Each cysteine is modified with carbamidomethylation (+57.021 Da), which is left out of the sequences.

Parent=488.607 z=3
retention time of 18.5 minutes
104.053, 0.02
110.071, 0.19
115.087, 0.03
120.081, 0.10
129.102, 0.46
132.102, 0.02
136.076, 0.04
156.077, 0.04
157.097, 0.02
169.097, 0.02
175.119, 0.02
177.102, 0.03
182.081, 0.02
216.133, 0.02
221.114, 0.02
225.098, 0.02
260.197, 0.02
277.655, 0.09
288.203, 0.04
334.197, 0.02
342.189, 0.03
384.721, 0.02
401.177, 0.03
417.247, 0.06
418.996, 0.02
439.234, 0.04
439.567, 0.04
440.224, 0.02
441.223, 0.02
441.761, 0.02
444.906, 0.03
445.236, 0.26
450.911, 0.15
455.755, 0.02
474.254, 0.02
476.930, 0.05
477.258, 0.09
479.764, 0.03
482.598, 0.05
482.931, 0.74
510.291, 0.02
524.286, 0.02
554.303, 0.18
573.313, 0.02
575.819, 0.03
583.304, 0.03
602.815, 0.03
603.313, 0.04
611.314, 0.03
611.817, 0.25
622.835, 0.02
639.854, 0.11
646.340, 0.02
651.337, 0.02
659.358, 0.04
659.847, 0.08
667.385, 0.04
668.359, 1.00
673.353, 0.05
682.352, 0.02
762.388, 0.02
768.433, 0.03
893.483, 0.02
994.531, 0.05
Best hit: KGQRPETLHERL, probability 0.99
Neutral mass: 1462.799 Da
Fragment ions: 132.102 [y_1], 288.203 [y_2], 417.247 [y_3], 554.303 [y_4], 277.655 [y_4(2+)], 667.385 [y_5], 334.197 [y_5(2+)], 768.433 [y_6], 384.721 [y_6(2+)], 994.531 [y_8], 575.819 [y_9(2+)], 639.854 [y_10(2+)], 668.359 [y_11(2+)], 455.755 [b_8(2+)], 524.286 [b_9(2+)], 659.358 [y_11-H2O(2+)], 659.847 [y_11-NH3(2+)], 169.097 [b_2-NH3], 893.483 [b_8-NH3], 482.598 [parent-H2O(3+)], 482.931 [parent-NH3(3+)], 342.189 [internal-GQR], 110.071 [H immonium]

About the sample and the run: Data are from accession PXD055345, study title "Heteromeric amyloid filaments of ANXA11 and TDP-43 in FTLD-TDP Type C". Sample species: Homo sapiens. Experimental condition: material: prefrontal cortex, sarkosyl-insoluble filament extract; clinical group: FTLD-TDP type C; extract: sarkosyl-insoluble, chymotrypsin digest; fraction: 3. The enzyme used for digestion was chymotrypsin. The peptide ions were fragmented by HCD; the mass spectrometer was Q Exactive Plus.